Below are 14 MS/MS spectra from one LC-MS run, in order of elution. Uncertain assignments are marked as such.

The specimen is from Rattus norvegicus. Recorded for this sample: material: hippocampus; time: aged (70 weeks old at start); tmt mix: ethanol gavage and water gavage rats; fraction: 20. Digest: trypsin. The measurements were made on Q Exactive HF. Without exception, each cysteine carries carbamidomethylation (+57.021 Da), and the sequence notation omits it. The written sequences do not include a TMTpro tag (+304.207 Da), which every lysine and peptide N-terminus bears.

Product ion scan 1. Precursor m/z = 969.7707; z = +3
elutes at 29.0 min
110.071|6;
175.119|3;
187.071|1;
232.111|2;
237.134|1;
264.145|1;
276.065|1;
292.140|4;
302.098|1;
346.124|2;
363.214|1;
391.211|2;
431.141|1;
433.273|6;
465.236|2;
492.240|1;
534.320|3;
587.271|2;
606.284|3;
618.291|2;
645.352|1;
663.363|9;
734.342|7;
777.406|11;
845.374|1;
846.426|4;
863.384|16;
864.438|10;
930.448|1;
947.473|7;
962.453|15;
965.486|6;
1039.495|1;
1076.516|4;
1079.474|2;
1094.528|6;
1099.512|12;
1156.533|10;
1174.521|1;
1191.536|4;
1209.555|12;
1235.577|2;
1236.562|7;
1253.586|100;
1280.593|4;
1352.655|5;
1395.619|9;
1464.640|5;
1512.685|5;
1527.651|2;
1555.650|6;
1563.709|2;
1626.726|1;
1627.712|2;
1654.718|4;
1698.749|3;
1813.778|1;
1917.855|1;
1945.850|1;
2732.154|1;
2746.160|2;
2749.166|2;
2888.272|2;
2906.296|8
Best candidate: QTENSTEDADCVPGHVEQNTSER (confidence 0.99)
Molecular formula: C109[13C]7H184N34[15N]2O49S
Intensity explained: 90%
Bonds covered: 20 of 22
Fragment assignments: 175.119 [y1] | 492.240 [y4] | 606.284 [y5] | 734.342 [y6] | 863.384 [y7] | 962.453 [y8] | 1099.512 [y9] | 1156.533 [y10] | 1253.586 [y11] | 1352.655 [y12] | 1512.685 [y13] | 1627.712 [y14] | 1698.749 [y15] | 1813.778 [y16] | 433.273 [b1] | 534.320 [b2] | 663.363 [b3] | 777.406 [b4] | 864.438 [b5] | 965.486 [b6] | 1094.528 [b7] | 1209.555 [b8] | 1280.593 [b9] | 1395.619 [b10] | 1555.650 [b11] | 1654.718 [b12] | 1945.850 [b15] | 845.374 [y7-H2O] | 1235.577 [y11-H2O] | 1236.562 [y11-NH3] | 618.291 [y11-H2O 2+] | 645.352 [b3-H2O] | 846.426 [b5-H2O] | 947.473 [b6-H2O] | 1076.516 [b7-H2O] | 1191.536 [b8-H2O] | 1527.651 [a11] | 1626.726 [a12] | 1917.855 [a15] | 187.071 [internal-DA] | 237.134 [internal-HV] | 276.065 [internal-DC] | 292.140 [internal-PGH] | 302.098 [internal-DAD] | 346.124 [internal-TED] | 391.211 [internal-VPGH] | 431.141 [internal-EDAD] | 110.071 [imm H]

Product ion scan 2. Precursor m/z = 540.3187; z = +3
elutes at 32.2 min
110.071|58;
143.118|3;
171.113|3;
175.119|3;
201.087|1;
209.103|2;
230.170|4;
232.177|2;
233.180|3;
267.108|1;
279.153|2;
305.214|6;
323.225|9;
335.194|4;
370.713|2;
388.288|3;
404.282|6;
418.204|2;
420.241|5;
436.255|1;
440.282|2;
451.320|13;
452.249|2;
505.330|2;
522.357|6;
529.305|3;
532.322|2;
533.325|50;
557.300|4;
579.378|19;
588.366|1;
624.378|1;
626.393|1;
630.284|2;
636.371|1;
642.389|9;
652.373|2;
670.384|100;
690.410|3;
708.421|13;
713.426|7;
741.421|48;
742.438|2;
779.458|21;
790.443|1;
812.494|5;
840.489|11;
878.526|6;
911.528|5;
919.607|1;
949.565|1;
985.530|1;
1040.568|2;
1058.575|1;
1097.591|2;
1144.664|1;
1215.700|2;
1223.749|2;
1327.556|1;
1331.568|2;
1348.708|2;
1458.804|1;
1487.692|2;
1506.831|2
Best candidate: VEHAVAEGAK (confidence 0.99)
Molecular formula: C59[13C]14H121N15[15N]4O21
Intensity explained: 83%
Bonds covered: 9 of 9
Fragment assignments: 451.320 [y1] | 522.357 [y2] | 579.378 [y3] | 708.421 [y4] | 779.458 [y5] | 878.526 [y6] | 949.565 [y7] | 404.282 [b1] | 533.325 [b2] | 670.384 [b3] | 741.421 [b4] | 840.489 [b5] | 911.528 [b6] | 1040.568 [b7] | 1097.591 [b8] | 690.410 [y4-H2O] | 652.373 [b3-H2O] | 505.330 [a2] | 642.389 [a3] | 713.426 [a4] | 812.494 [a5] | 143.118 [internal-AV-CO] | 171.113 [internal-AV] | 201.087 [internal-AE] | 209.103 [internal-HA] | 267.108 [internal-EH] | 110.071 [imm H] | 305.214 [whole tag]

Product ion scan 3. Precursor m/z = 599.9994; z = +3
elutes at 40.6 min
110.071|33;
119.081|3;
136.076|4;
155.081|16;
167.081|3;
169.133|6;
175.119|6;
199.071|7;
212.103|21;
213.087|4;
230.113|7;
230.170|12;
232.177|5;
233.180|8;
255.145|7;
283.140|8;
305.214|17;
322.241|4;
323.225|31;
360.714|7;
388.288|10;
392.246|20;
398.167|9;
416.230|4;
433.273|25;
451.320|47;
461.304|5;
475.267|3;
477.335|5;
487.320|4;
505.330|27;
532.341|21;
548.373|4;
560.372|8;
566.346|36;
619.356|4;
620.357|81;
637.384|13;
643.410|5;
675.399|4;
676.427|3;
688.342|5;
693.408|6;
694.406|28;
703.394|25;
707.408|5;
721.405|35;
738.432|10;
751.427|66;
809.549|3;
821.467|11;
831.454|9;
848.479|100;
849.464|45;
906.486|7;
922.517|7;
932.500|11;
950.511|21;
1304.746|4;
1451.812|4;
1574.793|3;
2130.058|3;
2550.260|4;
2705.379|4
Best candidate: SIDTQTPGGADK (confidence 0.99)
Molecular formula: C64[13C]14H130N16[15N]4O27
Intensity explained: 71%
Bonds covered: 11 of 11
Fragment assignments: 451.320 [y1] | 566.346 [y2] | 637.384 [y3] | 694.406 [y4] | 751.427 [y5] | 848.479 [y6] | 475.267 [y7 2+] | 392.246 [b1] | 505.330 [b2] | 620.357 [b3] | 721.405 [b4] | 849.464 [b5] | 950.511 [b6] | 416.230 [y6-NH3 2+] | 487.320 [b2-H2O] | 703.394 [b4-H2O] | 831.454 [b5-H2O] | 932.500 [b6-H2O] | 477.335 [a2] | 693.408 [a4] | 821.467 [a5] | 922.517 [a6] | 155.081 [internal-PG] | 212.103 [internal-PGG] | 230.113 [internal-TQ] | 283.140 [internal-PGGA] | 398.167 [internal-PGGAD] | 305.214 [whole tag]

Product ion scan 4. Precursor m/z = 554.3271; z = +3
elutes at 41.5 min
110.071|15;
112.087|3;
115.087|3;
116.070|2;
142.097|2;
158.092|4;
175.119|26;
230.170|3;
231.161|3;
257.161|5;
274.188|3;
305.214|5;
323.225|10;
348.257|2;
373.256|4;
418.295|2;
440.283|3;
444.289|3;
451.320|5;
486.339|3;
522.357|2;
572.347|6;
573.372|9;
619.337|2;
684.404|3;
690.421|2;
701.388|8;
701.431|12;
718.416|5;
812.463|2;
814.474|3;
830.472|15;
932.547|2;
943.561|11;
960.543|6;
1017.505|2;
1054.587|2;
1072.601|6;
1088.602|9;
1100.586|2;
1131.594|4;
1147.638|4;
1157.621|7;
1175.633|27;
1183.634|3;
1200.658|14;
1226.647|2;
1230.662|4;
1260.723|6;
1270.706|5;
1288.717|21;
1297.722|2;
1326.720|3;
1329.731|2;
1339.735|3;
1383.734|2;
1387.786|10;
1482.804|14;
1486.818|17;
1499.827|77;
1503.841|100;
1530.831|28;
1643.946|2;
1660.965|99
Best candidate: RQELEQSLVVR (confidence 0.99)
Molecular formula: C65[13C]7H126N20[15N]2O22
Intensity explained: 53%
Bonds covered: 10 of 10
Fragment assignments: 175.119 [y1] | 274.188 [y2] | 373.256 [y3] | 486.339 [y4] | 573.372 [y5] | 701.431 [y6] | 830.472 [y7] | 943.561 [y8] | 1072.601 [y9] | 1200.658 [y10] | 231.161 [b1 2+] | 718.416 [b3] | 960.543 [b5] | 1088.602 [b6] | 1175.633 [b7] | 1288.717 [b8] | 1387.786 [b9] | 158.092 [y1-NH3] | 257.161 [y2-NH3] | 684.404 [y6-NH3] | 812.463 [y7-H2O] | 1054.587 [y9-H2O] | 1183.634 [y10-NH3] | 572.347 [b2-NH3] | 701.388 [b3-NH3] | 814.474 [b4-NH3] | 1157.621 [b7-H2O] | 1270.706 [b8-H2O] | 690.421 [a3] | 932.547 [a5] | 1147.638 [a7] | 1260.723 [a8] | 1660.965 [p] | 112.087 [imm R-NH3] | 305.214 [whole tag]

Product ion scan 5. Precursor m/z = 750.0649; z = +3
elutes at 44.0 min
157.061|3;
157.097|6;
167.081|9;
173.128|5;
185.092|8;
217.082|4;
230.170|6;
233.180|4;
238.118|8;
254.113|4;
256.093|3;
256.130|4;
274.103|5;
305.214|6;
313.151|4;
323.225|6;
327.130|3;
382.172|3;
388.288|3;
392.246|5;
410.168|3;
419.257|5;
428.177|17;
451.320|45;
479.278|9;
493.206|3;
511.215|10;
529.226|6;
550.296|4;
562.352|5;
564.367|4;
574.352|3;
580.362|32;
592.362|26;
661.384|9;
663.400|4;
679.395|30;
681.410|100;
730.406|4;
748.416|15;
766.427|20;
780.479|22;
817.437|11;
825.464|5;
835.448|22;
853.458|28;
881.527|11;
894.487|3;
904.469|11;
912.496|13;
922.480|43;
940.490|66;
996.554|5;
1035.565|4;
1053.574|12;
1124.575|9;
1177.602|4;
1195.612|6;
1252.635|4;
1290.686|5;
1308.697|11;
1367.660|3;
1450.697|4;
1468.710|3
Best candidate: SSLSSSSPSAGDTVTEK (confidence 0.99)
Molecular formula: C81[13C]14H160N20[15N]4O37
Intensity explained: 88%
Bonds covered: 15 of 16
Fragment assignments: 451.320 [y1] | 580.362 [y2] | 681.410 [y3] | 780.479 [y4] | 881.527 [y5] | 996.554 [y6] | 1053.574 [y7] | 1308.697 [y10] | 392.246 [b1] | 479.278 [b2] | 592.362 [b3] | 679.395 [b4] | 766.427 [b5] | 853.458 [b6] | 940.490 [b7] | 1124.575 [b9] | 1195.612 [b10] | 1252.635 [b11] | 1367.660 [b12] | 1468.710 [b13] | 562.352 [y2-H2O] | 663.400 [y3-H2O] | 1035.565 [y7-H2O] | 1290.686 [y10-H2O] | 574.352 [b3-H2O] | 661.384 [b4-H2O] | 748.416 [b5-H2O] | 835.448 [b6-H2O] | 922.480 [b7-H2O] | 1177.602 [b10-H2O] | 1450.697 [b13-H2O] | 564.367 [a3] | 825.464 [a6] | 912.496 [a7] | 157.097 [internal-SP-CO] | 167.081 [internal-SP-H2O] | 185.092 [internal-SP] | 217.082 [internal-DT] | 238.118 [internal-PSA-H2O] | 256.093 [internal-GDT-H2O] | 256.130 [internal-PSA] | 274.103 [internal-GDT] | 313.151 [internal-PSAG] | 428.177 [internal-PSAGD] | 529.226 [internal-PSAGDT] | 305.214 [whole tag]

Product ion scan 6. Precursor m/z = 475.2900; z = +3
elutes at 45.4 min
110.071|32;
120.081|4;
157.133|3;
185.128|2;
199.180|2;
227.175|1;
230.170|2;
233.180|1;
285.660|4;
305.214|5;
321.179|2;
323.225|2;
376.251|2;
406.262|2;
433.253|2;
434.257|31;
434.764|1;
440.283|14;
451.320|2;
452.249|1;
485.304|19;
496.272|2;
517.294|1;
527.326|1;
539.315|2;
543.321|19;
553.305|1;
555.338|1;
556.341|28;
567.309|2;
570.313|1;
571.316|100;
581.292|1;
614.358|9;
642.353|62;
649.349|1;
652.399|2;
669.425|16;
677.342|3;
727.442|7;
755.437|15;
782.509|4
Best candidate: ALEHAFK (confidence 0.60)
Fragment assignments: 451.320 [y1] | 669.425 [y3] | 376.251 [b1] | 755.437 [b4] | 652.399 [y3-NH3] | 727.442 [a4] | 110.071 [imm H] | 120.081 [imm F] | 305.214 [whole tag]

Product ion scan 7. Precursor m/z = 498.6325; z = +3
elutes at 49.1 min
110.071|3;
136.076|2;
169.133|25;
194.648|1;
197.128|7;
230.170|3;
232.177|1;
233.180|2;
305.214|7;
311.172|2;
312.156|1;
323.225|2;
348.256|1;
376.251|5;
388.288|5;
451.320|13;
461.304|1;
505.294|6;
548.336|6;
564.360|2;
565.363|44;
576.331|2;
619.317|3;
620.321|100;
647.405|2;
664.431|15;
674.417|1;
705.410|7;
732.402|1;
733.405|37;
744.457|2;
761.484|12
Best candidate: AEDIPVNK (confidence 0.99)
Molecular formula: C54[13C]14H114N12[15N]4O20
Intensity explained: 90%
Bonds covered: 7 of 7
Fragment assignments: 451.320 [y1] | 565.363 [y2] | 664.431 [y3] | 761.484 [y4] | 376.251 [b1] | 505.294 [b2] | 620.321 [b3] | 733.405 [b4] | 548.336 [y2-NH3] | 647.405 [y3-NH3] | 744.457 [y4-NH3] | 348.256 [a1] | 705.410 [a4] | 169.133 [internal-PV-CO] | 197.128 [internal-PV] | 311.172 [internal-PVN] | 305.214 [whole tag]

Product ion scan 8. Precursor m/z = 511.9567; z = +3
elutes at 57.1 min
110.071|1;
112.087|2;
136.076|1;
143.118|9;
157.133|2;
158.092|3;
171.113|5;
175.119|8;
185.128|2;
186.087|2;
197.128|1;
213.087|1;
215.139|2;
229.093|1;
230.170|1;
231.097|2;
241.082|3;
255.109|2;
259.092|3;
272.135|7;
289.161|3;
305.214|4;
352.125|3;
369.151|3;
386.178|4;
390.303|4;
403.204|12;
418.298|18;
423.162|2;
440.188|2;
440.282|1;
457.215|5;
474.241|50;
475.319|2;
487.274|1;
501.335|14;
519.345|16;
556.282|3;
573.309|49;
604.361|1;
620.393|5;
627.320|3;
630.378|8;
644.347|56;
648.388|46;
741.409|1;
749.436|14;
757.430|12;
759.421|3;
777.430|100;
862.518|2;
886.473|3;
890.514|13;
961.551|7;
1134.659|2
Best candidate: LTEELAVANNR (confidence 0.99)
Molecular formula: C59[13C]7H113N17[15N]2O22
Intensity explained: 95%
Bonds covered: 10 of 10
Fragment assignments: 175.119 [y1] | 289.161 [y2] | 403.204 [y3] | 474.241 [y4] | 573.309 [y5] | 644.347 [y6] | 757.430 [y7] | 886.473 [y8] | 418.298 [b1] | 519.345 [b2] | 648.388 [b3] | 777.430 [b4] | 890.514 [b5] | 961.551 [b6] | 158.092 [y1-NH3] | 272.135 [y2-NH3] | 386.178 [y3-NH3] | 457.215 [y4-NH3] | 556.282 [y5-NH3] | 627.320 [y6-NH3] | 501.335 [b2-H2O] | 630.378 [b3-H2O] | 759.421 [b4-H2O] | 390.303 [a1] | 620.393 [a3] | 749.436 [a4] | 862.518 [a5] | 143.118 [internal-AV-CO] | 157.133 [internal-LA-CO] | 171.113 [internal-AV] | 185.128 [internal-LA] | 186.087 [internal-AN] | 213.087 [internal-TE-H2O] | 229.093 [internal-NN] | 231.097 [internal-TE] | 241.082 [internal-EE-H2O] | 259.092 [internal-EE] | 112.087 [imm R-NH3] | 305.214 [whole tag]

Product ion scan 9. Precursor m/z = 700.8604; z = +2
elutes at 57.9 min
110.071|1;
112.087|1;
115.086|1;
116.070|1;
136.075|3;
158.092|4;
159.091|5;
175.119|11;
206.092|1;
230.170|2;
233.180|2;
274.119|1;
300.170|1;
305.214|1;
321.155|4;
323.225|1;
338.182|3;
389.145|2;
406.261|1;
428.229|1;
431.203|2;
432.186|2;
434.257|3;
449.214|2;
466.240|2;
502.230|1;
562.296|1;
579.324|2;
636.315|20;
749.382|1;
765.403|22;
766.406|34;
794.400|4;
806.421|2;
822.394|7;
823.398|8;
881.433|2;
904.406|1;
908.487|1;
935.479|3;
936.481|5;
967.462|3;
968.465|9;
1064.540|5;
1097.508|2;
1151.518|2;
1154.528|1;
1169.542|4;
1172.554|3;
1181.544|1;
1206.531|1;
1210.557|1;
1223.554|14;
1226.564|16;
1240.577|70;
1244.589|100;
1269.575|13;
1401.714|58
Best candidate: ESDWLQYR (confidence 0.99)
Molecular formula: C57[13C]7H94N14[15N]2O19
Intensity explained: 23%
Bonds covered: 6 of 7
Fragment assignments: 175.119 [y1] | 338.182 [y2] | 466.240 [y3] | 579.324 [y4] | 765.403 [y5] | 967.462 [y7] | 434.257 [b1] | 636.315 [b3] | 822.394 [b4] | 935.479 [b5] | 158.092 [y1-NH3] | 321.155 [y2-NH3] | 449.214 [y3-NH3] | 562.296 [y4-NH3] | 406.261 [a1] | 794.400 [a4] | 389.145 [internal-SDW] | 428.229 [internal-WLQ] | 502.230 [internal-SDWL] | 112.087 [imm R-NH3] | 136.075 [imm Y] | 159.091 [imm W] | 305.214 [whole tag]

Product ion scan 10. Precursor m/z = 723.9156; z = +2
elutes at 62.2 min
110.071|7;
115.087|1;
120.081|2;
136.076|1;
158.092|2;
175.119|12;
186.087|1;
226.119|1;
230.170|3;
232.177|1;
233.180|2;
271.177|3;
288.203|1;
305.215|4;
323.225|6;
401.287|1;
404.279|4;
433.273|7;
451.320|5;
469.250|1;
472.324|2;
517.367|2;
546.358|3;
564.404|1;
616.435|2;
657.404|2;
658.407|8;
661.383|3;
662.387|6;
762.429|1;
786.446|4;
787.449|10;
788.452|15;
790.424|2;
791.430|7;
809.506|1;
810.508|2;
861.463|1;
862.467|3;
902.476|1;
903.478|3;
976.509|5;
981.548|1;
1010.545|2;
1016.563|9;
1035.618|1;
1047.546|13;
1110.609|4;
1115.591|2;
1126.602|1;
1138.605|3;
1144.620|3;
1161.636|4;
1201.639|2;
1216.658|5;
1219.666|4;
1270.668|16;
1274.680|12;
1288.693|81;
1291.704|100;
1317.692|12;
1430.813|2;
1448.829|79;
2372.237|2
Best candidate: QLDEANALLR (confidence 0.90)
Molecular formula: C56[13C]7H108N16[15N]2O20
Intensity explained: 10%
Bonds covered: 9 of 9
Fragment assignments: 175.119 [y1] | 288.203 [y2] | 401.287 [y3] | 472.324 [y4] | 657.404 [y6] | 786.446 [y7] | 433.273 [b1] | 546.358 [b2] | 661.383 [b3] | 790.424 [b4] | 861.463 [b5] | 158.092 [y1-NH3] | 271.177 [y2-NH3] | 762.429 [a4] | 305.215 [whole tag]

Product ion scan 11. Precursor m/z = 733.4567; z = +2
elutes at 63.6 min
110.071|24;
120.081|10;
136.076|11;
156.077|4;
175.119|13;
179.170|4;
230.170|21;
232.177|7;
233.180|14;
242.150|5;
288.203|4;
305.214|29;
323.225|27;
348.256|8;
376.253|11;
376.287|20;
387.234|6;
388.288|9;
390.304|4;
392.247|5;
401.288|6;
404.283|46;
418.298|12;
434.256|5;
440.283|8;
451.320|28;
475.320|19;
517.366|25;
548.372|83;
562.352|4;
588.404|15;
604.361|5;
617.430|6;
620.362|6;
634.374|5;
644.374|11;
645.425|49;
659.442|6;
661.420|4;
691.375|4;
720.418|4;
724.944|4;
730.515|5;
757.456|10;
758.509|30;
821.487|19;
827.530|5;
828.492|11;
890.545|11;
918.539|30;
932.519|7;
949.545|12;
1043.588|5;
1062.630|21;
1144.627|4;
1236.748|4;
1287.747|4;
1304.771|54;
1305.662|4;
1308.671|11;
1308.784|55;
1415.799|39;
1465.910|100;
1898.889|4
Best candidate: VLQICPK (confidence 0.99)
Molecular formula: C54[13C]14H118N12[15N]4O16S
Intensity explained: 51%
Bonds covered: 6 of 6
Fragment assignments: 451.320 [y1] | 548.372 [y2] | 821.487 [y4] | 949.545 [y5] | 1062.630 [y6] | 404.283 [b1] | 517.366 [b2] | 645.425 [b3] | 758.509 [b4] | 918.539 [b5] | 691.375 [y3-NH3] | 932.519 [y5-NH3] | 376.287 [a1] | 617.430 [a3] | 730.515 [a4] | 890.545 [a5] | 724.944 [p-NH3 2+] | 1465.910 [p] | 305.214 [whole tag]

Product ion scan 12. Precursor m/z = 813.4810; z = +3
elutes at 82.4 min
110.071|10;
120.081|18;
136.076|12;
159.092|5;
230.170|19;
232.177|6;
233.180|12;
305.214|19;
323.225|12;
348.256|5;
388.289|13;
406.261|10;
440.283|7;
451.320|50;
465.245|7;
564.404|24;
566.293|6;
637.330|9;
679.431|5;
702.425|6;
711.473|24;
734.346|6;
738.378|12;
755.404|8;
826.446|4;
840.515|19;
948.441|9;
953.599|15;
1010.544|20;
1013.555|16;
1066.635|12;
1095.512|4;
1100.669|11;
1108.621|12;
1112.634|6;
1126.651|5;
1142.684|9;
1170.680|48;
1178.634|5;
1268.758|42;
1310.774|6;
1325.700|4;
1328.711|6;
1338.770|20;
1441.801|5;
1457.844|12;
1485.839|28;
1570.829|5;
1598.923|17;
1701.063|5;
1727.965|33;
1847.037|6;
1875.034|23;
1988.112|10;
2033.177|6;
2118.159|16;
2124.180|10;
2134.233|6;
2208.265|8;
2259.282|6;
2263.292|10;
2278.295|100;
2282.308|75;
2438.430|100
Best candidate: TCATKPAFLEFLK (confidence 0.99)
Molecular formula: C95[13C]21H187N19[15N]6O28S
Intensity explained: 55%
Bonds covered: 11 of 12
Fragment assignments: 451.320 [y1] | 564.404 [y2] | 711.473 [y3] | 840.515 [y4] | 953.599 [y5] | 1100.669 [y6] | 1268.758 [y8] | 1701.063 [y9] | 2033.177 [y12] | 406.261 [b1] | 566.293 [b2] | 637.330 [b3] | 738.378 [b4] | 1170.680 [b5] | 1338.770 [b7] | 1485.839 [b8] | 1598.923 [b9] | 1727.965 [b10] | 1875.034 [b11] | 1988.112 [b12] | 1142.684 [a5] | 1310.774 [a7] | 1457.844 [a8] | 1847.037 [a11] | 2438.430 [p] | 120.081 [imm F] | 305.214 [whole tag]

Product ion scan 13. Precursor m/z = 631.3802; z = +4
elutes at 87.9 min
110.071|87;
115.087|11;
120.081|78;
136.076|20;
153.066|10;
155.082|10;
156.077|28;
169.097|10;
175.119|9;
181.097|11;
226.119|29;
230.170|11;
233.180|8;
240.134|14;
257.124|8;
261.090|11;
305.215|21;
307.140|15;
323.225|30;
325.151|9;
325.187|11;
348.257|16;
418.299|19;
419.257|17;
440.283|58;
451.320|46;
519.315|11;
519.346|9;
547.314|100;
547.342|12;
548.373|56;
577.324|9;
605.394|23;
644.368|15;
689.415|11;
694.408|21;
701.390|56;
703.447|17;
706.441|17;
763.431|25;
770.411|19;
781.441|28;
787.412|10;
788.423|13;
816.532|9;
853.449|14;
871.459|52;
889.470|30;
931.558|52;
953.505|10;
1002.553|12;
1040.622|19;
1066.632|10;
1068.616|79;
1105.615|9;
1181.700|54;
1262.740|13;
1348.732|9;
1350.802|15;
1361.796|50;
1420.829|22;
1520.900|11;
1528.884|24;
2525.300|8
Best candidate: WLVIDHIPAAVPTVTGPK (confidence 0.98)
Molecular formula: C107[13C]14H194N24[15N]4O29
Intensity explained: 34%
Bonds covered: 10 of 17
Fragment assignments: 451.320 [y1] | 548.373 [y2] | 605.394 [y3] | 706.441 [y4] | 703.447 [b3] | 816.532 [b4] | 931.558 [b5] | 1068.616 [b6] | 1181.700 [b7] | 1420.829 [b10] | 689.415 [y4-NH3] | 1040.622 [a6] | 240.134 [internal-PAA] | 110.071 [imm H] | 305.215 [whole tag]

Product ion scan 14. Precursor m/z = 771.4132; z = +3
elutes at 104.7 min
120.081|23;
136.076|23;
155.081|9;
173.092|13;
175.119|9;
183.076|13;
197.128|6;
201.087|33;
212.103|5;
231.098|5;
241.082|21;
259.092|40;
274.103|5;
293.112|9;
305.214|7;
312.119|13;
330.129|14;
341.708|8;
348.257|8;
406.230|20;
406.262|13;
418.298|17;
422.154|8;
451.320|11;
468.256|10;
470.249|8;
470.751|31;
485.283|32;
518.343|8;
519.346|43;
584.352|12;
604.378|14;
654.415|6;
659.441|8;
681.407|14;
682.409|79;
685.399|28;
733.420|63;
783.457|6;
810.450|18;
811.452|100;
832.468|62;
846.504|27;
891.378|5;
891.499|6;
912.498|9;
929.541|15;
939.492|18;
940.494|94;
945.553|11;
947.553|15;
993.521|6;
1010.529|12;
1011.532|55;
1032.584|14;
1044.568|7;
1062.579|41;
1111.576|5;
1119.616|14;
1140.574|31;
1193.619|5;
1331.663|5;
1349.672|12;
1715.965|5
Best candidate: LWELTDMSSIFTVPNVR (confidence 0.99)
Molecular formula: C99[13C]7H167N23[15N]2O30S
Intensity explained: 34%
Bonds covered: 14 of 16
Fragment assignments: 175.119 [y1] | 485.283 [y4] | 584.352 [y5] | 685.399 [y6] | 832.468 [y7] | 945.553 [y8] | 1032.584 [y9] | 1119.616 [y10] | 418.298 [b1] | 604.378 [b2] | 733.420 [b3] | 846.504 [b4] | 947.553 [b5] | 1062.579 [b6] | 1193.619 [b7] | 468.256 [y4-NH3] | 929.541 [b5-H2O] | 1044.568 [b6-H2O] | 1349.672 [b9-H2O] | 120.081 [imm F] | 305.214 [whole tag]